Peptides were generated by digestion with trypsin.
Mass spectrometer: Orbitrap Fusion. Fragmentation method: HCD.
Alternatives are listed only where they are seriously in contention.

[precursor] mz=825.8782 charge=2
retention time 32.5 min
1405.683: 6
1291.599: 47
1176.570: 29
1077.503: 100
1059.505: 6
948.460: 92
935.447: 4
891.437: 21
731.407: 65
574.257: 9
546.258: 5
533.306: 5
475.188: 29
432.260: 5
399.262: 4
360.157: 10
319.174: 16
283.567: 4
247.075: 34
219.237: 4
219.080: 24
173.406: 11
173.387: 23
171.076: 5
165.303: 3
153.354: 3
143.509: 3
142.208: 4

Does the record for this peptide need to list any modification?
Yes, list carbamidomethylation on C8.

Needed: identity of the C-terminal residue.
Arginine (R).

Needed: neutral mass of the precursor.
Taking the proton mass 1.00728 off the m/z and then multiplying by 2 gives 1649.742 Da.

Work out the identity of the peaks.
y(3)	319.174
y(4)	432.260
y(5)	533.306
y(7)	731.407
y(8)	891.437
y(9)	948.460
y(10)	1077.503
y(11)	1176.570
y(12)	1291.599
b(2)	247.075
b(3)	360.157
b(4)	475.188
b(5)	574.257
a(2)	219.080
a(5)	546.258

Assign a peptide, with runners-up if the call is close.
DMLDVEGC[+57.0215]PTTLGSR (confident)

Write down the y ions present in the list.
y3, y4, y5, y7, y8, y9, y10, y11 and y12.

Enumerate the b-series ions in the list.
b2, b3, b4 and b5.